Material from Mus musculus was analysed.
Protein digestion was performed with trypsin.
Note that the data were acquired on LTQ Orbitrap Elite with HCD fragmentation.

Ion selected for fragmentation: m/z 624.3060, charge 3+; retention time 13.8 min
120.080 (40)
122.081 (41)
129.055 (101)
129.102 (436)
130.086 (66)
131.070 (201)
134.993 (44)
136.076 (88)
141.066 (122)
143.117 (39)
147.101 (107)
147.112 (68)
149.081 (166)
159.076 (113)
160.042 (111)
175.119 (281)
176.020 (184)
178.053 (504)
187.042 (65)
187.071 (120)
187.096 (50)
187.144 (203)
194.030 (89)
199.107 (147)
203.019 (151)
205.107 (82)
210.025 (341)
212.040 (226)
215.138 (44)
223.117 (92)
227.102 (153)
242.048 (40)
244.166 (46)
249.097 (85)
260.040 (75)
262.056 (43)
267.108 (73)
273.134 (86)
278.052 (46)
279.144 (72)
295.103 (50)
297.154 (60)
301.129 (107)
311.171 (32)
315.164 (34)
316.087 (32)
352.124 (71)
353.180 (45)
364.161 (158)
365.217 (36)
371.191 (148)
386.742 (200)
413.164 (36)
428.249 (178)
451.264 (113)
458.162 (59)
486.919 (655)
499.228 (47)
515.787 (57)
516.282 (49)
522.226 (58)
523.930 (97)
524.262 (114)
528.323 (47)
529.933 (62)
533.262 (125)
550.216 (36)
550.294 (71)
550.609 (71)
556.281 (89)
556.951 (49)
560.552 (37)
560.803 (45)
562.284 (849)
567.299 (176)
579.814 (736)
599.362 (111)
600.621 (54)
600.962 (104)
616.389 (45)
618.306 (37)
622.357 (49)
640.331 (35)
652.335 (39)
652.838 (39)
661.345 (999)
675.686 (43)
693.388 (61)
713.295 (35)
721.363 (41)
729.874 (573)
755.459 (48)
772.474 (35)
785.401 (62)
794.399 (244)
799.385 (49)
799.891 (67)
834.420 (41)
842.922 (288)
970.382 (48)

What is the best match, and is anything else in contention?
ADPEHYGAEEGVATLRR - very high, 99%

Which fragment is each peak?
136.076  imm(Y)
159.076  a2
175.119  y1
187.071  b2
364.161  PEH internal
386.742  y7^2
413.164  b4
451.264  y8^2
515.787  y9^2
528.323  y4-17
529.933  y14^3
562.284  y15^3
579.814  y11^2
599.362  y5-17
616.389  y5
618.306  p-18^3
652.335  y12-18^2
652.838  y12-17^2
661.345  y12^2
713.295  b6
721.363  y13-17^2
729.874  y13^2
755.459  y7-17
772.474  y7
794.399  y14^2
842.922  y15^2
970.382  b9